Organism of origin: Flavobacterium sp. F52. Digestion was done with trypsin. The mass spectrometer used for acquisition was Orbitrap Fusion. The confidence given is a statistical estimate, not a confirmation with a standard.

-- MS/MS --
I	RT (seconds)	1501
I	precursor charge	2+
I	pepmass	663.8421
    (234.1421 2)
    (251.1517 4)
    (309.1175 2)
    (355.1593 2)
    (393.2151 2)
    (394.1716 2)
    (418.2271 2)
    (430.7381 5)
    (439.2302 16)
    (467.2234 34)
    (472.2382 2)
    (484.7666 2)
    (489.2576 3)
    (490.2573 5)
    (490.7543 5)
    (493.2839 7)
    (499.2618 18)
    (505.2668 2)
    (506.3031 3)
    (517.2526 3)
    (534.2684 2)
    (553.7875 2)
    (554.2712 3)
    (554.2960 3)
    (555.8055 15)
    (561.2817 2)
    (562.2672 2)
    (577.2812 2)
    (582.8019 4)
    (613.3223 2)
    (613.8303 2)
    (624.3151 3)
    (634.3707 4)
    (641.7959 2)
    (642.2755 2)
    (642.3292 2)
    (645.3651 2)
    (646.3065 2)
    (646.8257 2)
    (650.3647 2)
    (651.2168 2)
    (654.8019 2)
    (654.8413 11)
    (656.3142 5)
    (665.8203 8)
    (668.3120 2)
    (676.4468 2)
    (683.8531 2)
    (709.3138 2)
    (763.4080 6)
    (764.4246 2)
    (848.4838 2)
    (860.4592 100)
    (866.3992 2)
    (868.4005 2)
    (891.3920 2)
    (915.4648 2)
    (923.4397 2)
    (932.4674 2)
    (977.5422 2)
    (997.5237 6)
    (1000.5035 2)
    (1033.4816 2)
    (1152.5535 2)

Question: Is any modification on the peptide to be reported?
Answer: Modifications to report: none.

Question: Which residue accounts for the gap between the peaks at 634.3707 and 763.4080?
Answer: Delta = 129.0373; match: glutamate (E) (residue mass 129.0426).

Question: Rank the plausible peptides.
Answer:
  TDIHPEGAIFAR (prob. 85%)
  TDLHPEGAIFAR (prob. 15%)
Leucine and isoleucine cannot be told apart here.

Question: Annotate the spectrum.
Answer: [(506.3031, "y4"), (634.3707, "y6 +GA"), (763.4080, "y7 +E"), (860.4592, "y8 +P"), (430.7381, "y8²⁺"), (997.5237, "y9 +H"), (499.2618, "y9²⁺"), (555.8055, "y10²⁺ +I"), (613.3223, "y11²⁺ +D"), (467.2234, "b4"), (1152.5535, "b11"), (490.2573, "y9-H2O²⁺"), (490.7543, "y9-NH3²⁺"), (439.2302, "a4"), (654.8413, "parent-H2O²⁺"), (251.1517, "int IH"), (355.1593, "int PEGA")]

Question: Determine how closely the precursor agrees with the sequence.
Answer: The expected m/z is 663.8437, making the error -2.4 ppm.